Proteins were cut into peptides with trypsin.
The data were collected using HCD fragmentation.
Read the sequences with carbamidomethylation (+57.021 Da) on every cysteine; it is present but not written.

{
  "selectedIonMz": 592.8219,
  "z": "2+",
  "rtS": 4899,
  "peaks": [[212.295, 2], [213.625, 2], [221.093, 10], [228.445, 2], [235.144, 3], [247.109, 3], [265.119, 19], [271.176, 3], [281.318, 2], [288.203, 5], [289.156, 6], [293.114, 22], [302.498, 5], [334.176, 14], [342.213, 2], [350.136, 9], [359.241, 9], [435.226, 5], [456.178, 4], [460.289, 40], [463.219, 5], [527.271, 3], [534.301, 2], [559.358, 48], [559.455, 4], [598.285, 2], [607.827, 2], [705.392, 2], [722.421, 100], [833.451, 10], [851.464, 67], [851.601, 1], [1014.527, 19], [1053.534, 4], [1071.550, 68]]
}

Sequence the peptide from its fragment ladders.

At charge 2+, a precursor m/z of 592.8219 gives a neutral mass of 1183.629 Da.

y series | from C-terminus | start H2O + H+ (19.018):
y2 288.203: +269.185 = perhaps L/I + R (order unknown)
y3 359.241: +71.038 = A
y4 460.289: +101.048 = T
y5 559.358: +99.069 = V
y6 722.421: +163.063 = Y
y7 851.464: +129.043 = E
y8 1014.527: +163.063 = Y
y9 1071.550: +57.023 = G
From the last y ion up to MH+: 113.09 = L/I

We read the b series from the N-terminus, starting from a proton (1.007):
b(n) 334.176: +333.169 = a stretch that the mass alone does not identify
b(n) 463.219: +129.043 = E

Putting the steps together: LGYEYVTA(269.185 Da). This is not a full sequence. L is written for L/I.

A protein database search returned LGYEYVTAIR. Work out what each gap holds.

269.185 Da is IR, whose residues add up to 269.185.
Calculated mass 1183.624 Da; observed 1183.629 Da.

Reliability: 99%
Annotation: 722.421 [y6]; 1071.550 [y9]; 851.464 [y7]; 559.358 [y5]; 460.289 [y4]; 293.114 [internal-YE]; 1014.527 [y8]; 265.119 [internal-YE-CO]; 334.176 [b3]; 833.451 [y7-H2O]; 221.093 [internal-GY]; 359.241 [y3]; 350.136 [internal-GYE]; 435.226 [a4]; 463.219 [b4]; 288.203 [y2]; 1053.534 [y9-H2O]; 456.178 [internal-YEY]; 527.271 [y9-H2O^2+]; 271.176 [y2-NH3]; 705.392 [y6-NH3]; 342.213 [y3-NH3]